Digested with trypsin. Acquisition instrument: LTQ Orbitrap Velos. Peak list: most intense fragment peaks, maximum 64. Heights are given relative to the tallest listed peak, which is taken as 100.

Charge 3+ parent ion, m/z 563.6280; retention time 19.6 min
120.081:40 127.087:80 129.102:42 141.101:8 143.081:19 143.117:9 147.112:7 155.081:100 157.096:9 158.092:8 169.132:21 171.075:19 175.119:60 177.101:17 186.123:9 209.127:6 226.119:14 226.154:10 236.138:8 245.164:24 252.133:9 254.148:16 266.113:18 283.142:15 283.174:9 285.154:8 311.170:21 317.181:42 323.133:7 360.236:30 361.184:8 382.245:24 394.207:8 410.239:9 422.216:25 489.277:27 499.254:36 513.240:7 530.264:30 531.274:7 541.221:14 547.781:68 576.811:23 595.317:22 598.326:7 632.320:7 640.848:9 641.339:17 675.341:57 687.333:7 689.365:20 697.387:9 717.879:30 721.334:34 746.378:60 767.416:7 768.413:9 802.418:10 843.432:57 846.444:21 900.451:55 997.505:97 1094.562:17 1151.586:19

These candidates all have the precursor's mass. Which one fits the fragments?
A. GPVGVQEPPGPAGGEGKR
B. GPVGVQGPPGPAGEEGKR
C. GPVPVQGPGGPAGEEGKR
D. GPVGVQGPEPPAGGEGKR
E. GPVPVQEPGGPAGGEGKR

Selected: B, GPVGVQGPPGPAGEEGKR.

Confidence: 0.99
Assigned peaks:
y1	175.119
y3	360.236
y4	489.277
y6	675.341
y7	746.378
y8	843.432
y8^2	422.216
y9	900.451
y10	997.505
y10^2	499.254
y11	1094.562
y11^2	547.781
y12	1151.586
b2	155.081
b3	254.148
b4	311.170
b5	410.239
b7	595.317
b10	846.444
y1-NH3	158.092
b3-H2O	236.138
a2	127.087
a3	226.154
a4	283.174
a5	382.245
internal VG-CO	129.102
internal VG	157.096
internal GK	186.123
internal GPA	226.119
internal GPP	252.133
internal QGP	283.142
internal GVQ	285.154
internal PAGEEG	541.221